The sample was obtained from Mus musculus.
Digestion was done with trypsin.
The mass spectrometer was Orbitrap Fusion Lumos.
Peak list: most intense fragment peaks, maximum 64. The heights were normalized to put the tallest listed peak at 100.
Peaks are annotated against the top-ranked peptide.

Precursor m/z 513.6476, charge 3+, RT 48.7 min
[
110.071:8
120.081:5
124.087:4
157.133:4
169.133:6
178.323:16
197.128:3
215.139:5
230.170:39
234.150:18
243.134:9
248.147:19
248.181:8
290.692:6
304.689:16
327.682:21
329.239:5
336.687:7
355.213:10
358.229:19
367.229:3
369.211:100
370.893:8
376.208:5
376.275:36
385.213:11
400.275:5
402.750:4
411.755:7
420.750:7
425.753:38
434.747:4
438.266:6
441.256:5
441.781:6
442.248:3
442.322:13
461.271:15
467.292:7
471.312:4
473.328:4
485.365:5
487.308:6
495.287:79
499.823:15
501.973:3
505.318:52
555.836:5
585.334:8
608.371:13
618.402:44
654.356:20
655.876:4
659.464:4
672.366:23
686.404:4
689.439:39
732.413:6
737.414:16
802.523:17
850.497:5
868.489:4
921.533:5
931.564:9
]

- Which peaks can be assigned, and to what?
  376.275 y1, 505.318 y2, 618.402 y3, 689.439 y4, 802.523 y5, 931.564 y6, 358.229 b1, 495.287 b2, 248.147 b2 2+, 608.371 b3, 304.689 b3 2+, 737.414 b4, 369.211 b4 2+, 850.497 b5, 425.753 b5 2+, 921.533 b6, 461.271 b6 2+, 487.308 y2-H2O, 467.292 a2, 215.139 IE-CO internal, 243.134 IE internal, 110.071 immonium H, 230.170 whole tag

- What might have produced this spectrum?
  #1 [TMT6plex]-QHIELALEK[TMT6plex]: almost certain

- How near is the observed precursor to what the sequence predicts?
  We calculate m/z 513.6484, so the error is -1.6 ppm.

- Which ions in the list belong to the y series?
  y1, y2, y3, y4, y5 and y6.

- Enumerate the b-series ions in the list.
  b1, b2, b3, b4, b5 and b6.

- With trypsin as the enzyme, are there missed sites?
  None.